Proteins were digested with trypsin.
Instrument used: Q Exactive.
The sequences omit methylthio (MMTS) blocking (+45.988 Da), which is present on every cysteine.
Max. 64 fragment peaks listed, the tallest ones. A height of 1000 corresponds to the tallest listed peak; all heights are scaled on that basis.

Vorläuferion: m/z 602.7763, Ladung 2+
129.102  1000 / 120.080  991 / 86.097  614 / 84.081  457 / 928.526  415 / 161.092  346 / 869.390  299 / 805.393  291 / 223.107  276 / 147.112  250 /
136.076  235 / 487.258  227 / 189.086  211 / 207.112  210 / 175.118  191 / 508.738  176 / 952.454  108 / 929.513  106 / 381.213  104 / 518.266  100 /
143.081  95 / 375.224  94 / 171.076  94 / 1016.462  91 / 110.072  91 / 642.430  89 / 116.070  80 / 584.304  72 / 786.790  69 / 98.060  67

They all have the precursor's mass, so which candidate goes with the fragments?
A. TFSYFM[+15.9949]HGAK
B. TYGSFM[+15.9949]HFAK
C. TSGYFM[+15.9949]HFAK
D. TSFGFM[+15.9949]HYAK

D, that is, TSFGFM[+15.9949]HYAK.

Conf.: 99%
Assigned peaks:
immonium K-NH3: 84.08
immonium H: 110.07
immonium F: 120.08
y1-H2O: 129.10
immonium Y: 136.08
y1: 147.11
a2: 161.09
b2-H2O: 171.08
b2: 189.09
y3: 381.21
y8^2+: 508.74
y4: 518.27
y7-CH4SO: 805.39
y7: 869.39
y8: 1016.46